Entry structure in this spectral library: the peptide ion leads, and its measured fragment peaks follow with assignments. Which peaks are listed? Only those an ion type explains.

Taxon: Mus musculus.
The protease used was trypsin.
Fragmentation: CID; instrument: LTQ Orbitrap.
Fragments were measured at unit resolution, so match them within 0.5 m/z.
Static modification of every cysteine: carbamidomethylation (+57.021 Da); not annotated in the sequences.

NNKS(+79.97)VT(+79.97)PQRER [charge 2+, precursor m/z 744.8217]
525.3 = 20 "b5-H3PO4"
685.4 = 33 "y5"
687.8 = 43 "y10(2+)"
696.0 = 1000 "p-H3PO4(2+)"
706.5 = 25 "b6-H3PO4"
1132.4 = 24 "y8"
Confidence: 99%

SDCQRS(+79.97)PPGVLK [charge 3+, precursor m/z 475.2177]
203.1 = 29 "b2"
305.8 = 60 "y6(2+)"
358.6 = 36 "b6-H3PO4(2+)"
442.7 = 1000 "p-H3PO4(3+)"
467.2 = 41 "y8(2+)"
531.5 = 29 "y9(2+)"
562.6 = 106 "y10-H3PO4(2+)"
590.4 = 30 "b11-H3PO4(2+)"
610.3 = 44 "y6"
611.4 = 223 "y10(2+)"
668.8 = 26 "y11(2+)"
Confidence: 99%

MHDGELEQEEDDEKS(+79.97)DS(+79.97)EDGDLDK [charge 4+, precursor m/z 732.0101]
547.4 = 56 "y5"
683.2 = 432 "b6"
699.3 = 141 "y17-H2O(3+)"
705.3 = 134 "y17(3+)"
707.7 = 1000 "p-H3PO4(4+)"
812.3 = 39 "b7"
864.4 = 24 "y14(2+)"
Confidence: 99%